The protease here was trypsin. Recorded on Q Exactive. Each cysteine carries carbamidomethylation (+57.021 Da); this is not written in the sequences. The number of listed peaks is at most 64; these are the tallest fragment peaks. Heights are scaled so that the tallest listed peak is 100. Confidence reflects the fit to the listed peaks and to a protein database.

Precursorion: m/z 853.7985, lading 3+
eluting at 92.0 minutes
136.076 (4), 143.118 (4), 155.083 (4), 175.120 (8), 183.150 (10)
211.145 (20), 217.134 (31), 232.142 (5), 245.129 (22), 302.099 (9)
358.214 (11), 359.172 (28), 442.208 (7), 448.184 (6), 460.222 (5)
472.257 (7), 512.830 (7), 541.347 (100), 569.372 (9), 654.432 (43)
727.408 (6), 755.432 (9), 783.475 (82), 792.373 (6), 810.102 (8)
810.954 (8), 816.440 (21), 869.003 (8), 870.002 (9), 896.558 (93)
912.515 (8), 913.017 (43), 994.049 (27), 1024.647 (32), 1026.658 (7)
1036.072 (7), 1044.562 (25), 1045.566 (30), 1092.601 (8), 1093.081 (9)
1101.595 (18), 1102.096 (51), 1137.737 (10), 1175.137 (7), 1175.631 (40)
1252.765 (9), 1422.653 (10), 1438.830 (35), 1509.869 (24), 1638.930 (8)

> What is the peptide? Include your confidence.
LPFNTYSVQAGEDLKIEIPVIGR
Probability: 99%

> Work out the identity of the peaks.
175.120 is y1 | 232.142 is y2 | 541.347 is y5 | 654.432 is y6 | 783.475 is y7 | 896.558 is y8 | 1024.647 is y9 | 512.830 is y9++ | 1137.737 is y10 | 569.372 is y10++ | 1252.765 is y11 | 1438.830 is y13 | 1509.869 is y14 | 755.432 is y14++ | 869.003 is y16++ | 912.515 is y17++ | 994.049 is y18++ | 1101.595 is y20++ | 1175.137 is y21++ | 211.145 is b2 | 358.214 is b3 | 472.257 is b4 | 1422.653 is b13 | 810.954 is y15-NH3++ | 1093.081 is y20-NH3++ | 183.150 is a2 | 217.134 is internal-PF-CO | 245.129 is internal-PF | 302.099 is internal-GED | 359.172 is internal-PFN | 460.222 is internal-PFNT | 136.076 is immonium Y

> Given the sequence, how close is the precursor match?
The deviation from the calculated m/z of 853.7988 is -0.3 ppm.

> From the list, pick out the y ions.
y1, y2, y5, y6, y7, y8, y9, y10, y11, y13, y14, y16, y17, y18, y20 and y21.